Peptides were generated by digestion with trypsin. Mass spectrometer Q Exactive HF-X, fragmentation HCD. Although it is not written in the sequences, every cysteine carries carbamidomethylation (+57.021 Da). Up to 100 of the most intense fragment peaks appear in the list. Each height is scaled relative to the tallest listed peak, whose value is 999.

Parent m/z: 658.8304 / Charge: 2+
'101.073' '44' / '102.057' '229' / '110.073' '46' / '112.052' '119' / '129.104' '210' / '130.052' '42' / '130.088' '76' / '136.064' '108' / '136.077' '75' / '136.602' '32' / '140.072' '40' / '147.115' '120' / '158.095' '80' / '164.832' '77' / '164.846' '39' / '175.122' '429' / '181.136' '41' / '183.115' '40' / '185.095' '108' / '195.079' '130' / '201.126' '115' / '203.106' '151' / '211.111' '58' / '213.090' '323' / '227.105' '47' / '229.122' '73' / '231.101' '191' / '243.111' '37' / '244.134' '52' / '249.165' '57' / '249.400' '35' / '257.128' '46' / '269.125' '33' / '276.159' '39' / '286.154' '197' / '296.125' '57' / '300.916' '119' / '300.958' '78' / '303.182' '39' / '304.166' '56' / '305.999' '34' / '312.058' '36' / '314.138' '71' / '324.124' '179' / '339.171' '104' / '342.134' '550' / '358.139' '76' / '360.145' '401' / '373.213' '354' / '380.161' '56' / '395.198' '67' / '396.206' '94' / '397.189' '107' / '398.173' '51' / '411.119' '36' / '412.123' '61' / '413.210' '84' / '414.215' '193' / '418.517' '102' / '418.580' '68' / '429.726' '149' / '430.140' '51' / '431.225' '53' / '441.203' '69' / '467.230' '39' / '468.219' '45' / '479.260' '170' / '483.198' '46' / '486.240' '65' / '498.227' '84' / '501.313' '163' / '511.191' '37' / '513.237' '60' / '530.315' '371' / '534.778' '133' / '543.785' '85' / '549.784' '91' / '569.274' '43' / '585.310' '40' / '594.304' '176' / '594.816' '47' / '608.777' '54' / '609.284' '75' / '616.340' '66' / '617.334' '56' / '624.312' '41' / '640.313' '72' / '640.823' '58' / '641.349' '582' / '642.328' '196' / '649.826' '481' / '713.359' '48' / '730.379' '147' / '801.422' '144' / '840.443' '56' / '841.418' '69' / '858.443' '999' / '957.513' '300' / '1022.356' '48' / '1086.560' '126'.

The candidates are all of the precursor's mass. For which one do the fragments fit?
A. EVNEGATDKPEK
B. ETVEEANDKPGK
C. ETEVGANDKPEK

Option: C; peptide: ETEVGANDKPEK. Matched b and y ions: 6 for A, 7 for B and 15 for C.

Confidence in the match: very high, 99%
Interpreted peaks: 147.115 y_1; 276.159 y_2; 373.213 y_3; 501.313 y_4; 616.340 y_5; 730.379 y_6; 801.422 y_7; 858.443 y_8; 429.726 y_8²⁺; 957.513 y_9; 479.260 y_9²⁺; 1086.560 y_10; 543.785 y_10²⁺; 594.304 y_11²⁺; 231.101 b_2; 360.145 b_3; 129.104 y_1-H2O; 130.088 y_1-NH3; 713.359 y_6-NH3; 841.418 y_8-NH3; 534.778 y_10-H2O²⁺; 213.090 b_2-H2O; 342.134 b_3-H2O; 441.203 b_4-H2O; 498.227 b_5-H2O; 102.057 a_1; 203.106 a_2; 649.826 precursor-H2O²⁺; 201.126 int EV-CO; 211.111 int EV-H2O; 227.105 int PE; 229.122 int EV; 243.111 int GAN; 244.134 int DK; 358.139 int GAND